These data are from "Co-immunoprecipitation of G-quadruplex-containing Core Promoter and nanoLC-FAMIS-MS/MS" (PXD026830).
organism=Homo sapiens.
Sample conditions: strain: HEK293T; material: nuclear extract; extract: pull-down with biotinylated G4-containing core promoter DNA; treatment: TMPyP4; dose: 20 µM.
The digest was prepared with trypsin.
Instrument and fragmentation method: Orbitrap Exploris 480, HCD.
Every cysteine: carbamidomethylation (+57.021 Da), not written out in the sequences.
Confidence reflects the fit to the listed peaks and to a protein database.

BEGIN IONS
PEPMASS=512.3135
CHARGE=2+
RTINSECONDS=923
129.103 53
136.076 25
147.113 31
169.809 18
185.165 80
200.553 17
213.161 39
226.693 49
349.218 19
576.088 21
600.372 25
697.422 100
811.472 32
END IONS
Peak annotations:
- 147.113: y1 +K
- 600.372: y5
- 697.422: y6 +P
- 349.218: y6++
- 811.472: y7 +N
- 213.161: b2 +IV
- 129.103: y1-H2O
- 185.165: a2
Proposed sequence: IVNPPKDLK - 99%
PTMs: none; Formula: C47H82N12O13; Precursor mass error: +0.0 ppm; Share of listed intensity explained: 74%; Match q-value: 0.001; From protein: Cytokine-like nuclear factor N-PAC (GLYR1, Q49A26); Location: 26-34; Protein's organism: Homo sapiens; Observed mass: 1022.612 Da; Residues whose order the peaks leave open: I1-V2, P5-L8